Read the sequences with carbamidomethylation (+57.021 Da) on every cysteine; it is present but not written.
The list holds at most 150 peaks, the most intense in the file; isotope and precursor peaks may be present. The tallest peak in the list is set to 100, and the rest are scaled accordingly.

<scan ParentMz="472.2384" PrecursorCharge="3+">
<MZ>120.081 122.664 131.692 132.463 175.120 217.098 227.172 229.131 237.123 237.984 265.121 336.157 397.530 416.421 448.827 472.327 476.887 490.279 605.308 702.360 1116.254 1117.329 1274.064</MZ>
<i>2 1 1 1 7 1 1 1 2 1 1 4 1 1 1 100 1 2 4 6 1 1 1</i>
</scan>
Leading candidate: TYAYLTPDLW[+15.9949]R (prob. 0.75)
Observed mass: 1413.693 Da
Marked peaks: 175.12 [y_1], 702.36 [y_5], 605.31 [y_4], 336.16 [b_3], 237.12 [a_2], 490.28 [y_3], 265.12 [b_2]

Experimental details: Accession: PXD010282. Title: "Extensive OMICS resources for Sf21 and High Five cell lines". The study covers Spodoptera frugiperda and Trichoplusia ni. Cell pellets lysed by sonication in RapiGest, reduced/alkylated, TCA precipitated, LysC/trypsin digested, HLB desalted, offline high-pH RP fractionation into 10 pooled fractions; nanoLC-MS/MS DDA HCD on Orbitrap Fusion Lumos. Conditions of this sample: strain: High Five; material: cells; extract: tryptic peptides, high pH reversed-phase prefractionated; method: MaxQuant Andromeda peak list, HCD FTMS. Proteins were digested with trypsin. The peak lists were processed by MaxQuant, which moves fragments of known charge to their 1+ m/z.